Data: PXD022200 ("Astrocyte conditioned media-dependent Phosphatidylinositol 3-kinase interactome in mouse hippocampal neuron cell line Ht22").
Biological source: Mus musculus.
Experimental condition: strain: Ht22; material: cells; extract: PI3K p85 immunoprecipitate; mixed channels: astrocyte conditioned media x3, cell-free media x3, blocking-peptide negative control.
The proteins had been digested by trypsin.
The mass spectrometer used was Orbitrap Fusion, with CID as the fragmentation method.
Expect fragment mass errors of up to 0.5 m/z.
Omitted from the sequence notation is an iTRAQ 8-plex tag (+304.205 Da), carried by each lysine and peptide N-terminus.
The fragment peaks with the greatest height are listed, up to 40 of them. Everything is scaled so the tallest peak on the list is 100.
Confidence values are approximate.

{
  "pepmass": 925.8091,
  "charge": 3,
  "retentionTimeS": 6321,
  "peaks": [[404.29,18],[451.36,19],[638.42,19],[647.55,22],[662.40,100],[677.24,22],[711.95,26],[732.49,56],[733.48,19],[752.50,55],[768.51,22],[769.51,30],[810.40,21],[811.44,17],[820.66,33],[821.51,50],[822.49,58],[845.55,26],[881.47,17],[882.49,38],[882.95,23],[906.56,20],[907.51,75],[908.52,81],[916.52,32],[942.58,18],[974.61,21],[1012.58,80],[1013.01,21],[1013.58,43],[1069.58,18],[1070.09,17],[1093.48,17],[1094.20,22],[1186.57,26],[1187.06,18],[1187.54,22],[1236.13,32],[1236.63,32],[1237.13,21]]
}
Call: VAYNPYPEDYGDIEIGSHK - high, 99%
PTMs: only the fixed ones
Precursor mass error: +1.5 ppm
Explained intensity: 36%
Bonds covered: 10 of 18
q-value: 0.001
Source protein: Insulin receptor substrate 2 (Irs2, P81122)
Location: 619-637
Neutral mass: 2774.405 Da
Order taken from the database: A2-Y3, P5-Y6, P7-E8, Y10-I13, G16-H18
Interpreted peaks:
m/z 451.36: y1
m/z 732.49: y4
m/z 845.55: y5
m/z 974.61: y6
m/z 711.95: y10^2+
m/z 769.51: y11^2+
m/z 882.49: y13^2+
m/z 1186.57: y18^2+
m/z 404.29: b1
m/z 638.42: b3
m/z 752.50: b4
m/z 677.24: b9^2+
m/z 1012.58: b6 or y15^2+
m/z 1069.58: y16^2+ or y7-18
m/z 733.48: y4 13C